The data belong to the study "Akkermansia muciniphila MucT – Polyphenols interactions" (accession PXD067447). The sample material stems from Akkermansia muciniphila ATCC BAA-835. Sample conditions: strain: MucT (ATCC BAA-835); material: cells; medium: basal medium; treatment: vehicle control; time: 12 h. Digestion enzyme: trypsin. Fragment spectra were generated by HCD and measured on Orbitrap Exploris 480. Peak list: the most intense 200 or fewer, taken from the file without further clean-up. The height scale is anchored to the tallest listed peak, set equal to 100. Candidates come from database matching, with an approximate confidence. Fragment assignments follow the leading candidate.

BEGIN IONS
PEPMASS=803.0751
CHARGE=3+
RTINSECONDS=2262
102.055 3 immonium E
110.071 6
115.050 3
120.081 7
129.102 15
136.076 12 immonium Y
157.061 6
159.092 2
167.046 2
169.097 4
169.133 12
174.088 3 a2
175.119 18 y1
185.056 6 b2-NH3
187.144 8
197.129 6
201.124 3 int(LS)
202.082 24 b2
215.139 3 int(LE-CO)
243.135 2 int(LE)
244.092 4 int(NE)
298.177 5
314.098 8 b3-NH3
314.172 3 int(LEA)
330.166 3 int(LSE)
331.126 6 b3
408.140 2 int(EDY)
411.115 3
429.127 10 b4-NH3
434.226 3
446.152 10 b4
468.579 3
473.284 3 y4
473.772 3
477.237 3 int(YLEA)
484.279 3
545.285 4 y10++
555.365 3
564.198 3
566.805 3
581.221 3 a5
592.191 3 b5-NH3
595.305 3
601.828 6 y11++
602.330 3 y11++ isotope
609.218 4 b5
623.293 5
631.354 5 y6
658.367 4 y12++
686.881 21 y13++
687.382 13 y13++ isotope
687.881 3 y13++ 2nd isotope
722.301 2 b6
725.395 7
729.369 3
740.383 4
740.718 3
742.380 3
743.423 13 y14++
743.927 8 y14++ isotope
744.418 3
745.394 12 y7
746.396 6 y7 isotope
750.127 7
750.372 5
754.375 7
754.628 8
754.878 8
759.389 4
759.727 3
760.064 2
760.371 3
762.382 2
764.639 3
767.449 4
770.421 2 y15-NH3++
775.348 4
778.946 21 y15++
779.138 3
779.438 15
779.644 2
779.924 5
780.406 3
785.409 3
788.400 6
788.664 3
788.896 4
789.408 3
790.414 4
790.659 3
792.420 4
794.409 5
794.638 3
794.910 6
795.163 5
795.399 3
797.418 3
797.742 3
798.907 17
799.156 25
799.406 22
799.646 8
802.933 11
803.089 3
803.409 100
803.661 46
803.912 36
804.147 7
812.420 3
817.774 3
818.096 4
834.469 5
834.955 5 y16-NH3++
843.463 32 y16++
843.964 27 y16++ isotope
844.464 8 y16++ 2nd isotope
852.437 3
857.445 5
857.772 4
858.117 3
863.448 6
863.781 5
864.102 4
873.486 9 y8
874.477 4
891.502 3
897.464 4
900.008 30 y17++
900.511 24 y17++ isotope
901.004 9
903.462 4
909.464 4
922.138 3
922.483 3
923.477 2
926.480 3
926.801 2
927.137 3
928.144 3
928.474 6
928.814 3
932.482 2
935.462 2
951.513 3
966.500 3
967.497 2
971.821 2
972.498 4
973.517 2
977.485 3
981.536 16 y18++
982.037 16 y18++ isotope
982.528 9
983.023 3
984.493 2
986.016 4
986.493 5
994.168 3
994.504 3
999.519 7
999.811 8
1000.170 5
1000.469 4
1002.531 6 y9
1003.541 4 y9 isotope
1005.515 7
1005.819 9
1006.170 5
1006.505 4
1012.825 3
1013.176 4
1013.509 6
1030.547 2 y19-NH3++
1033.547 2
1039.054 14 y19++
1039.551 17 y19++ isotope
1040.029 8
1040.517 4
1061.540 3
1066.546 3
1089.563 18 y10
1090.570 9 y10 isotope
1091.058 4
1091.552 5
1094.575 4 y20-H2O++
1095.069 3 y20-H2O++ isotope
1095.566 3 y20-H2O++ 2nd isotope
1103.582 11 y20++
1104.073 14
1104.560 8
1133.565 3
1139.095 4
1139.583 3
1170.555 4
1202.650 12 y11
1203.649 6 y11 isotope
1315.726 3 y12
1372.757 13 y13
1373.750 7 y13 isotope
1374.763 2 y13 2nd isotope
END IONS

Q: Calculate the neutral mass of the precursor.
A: Neutral mass = 3 × (m/z − 1.00728) = 2406.203 Da.

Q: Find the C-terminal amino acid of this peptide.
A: The residue is arginine (R).

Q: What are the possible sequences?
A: SNEDYLEAIGLLSEKNGTAQVR (confident)

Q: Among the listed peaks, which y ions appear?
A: y1, y4, y6, y7, y8, y9, y10, y11, y12, y13, y14, y15, y16, y17, y18, y19 and y20.

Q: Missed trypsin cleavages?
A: Missed cleavage count: 1; located after K15.

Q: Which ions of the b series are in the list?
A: b2, b3, b4, b5 and b6.